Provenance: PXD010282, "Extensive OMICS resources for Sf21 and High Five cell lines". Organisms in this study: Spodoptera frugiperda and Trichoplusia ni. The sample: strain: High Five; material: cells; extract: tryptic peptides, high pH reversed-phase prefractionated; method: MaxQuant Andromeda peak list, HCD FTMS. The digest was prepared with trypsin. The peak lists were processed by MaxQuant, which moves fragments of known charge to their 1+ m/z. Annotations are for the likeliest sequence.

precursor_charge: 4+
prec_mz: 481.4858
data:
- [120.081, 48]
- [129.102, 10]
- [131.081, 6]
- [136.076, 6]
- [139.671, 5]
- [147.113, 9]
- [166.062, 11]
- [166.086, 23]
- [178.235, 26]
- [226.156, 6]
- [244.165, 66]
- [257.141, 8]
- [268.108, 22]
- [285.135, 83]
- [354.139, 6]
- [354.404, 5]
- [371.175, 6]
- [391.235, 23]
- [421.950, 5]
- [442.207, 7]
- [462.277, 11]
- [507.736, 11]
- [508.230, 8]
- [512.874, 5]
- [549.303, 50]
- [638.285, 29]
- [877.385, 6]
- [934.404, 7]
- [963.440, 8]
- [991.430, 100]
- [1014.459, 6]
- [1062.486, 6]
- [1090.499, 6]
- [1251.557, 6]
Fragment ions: 147.113 y1; 244.165 y2; 391.235 y3; 462.277 y4; 549.303 y5; 285.135 b2; 442.207 b7(2+); 1014.459 b8; 638.285 b11(2+); 129.102 y1-H2O; 226.156 y2-H2O; 257.141 a2; 120.081 immonium F
Call: FHPERDTMFGGVSAFPK 99%
Modifications: none; Calculated mass: 1921.9145 Da; Error: -0.2 ppm; Backbone bonds with an ion: 9 of 16; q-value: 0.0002; Protein match: Large ribosomal subunit protein mL50 (LOC113508802, A0A7E5X3E0); Taxon: Trichoplusia ni; Order taken from the database: F1-H2, P3-T7, F9-G11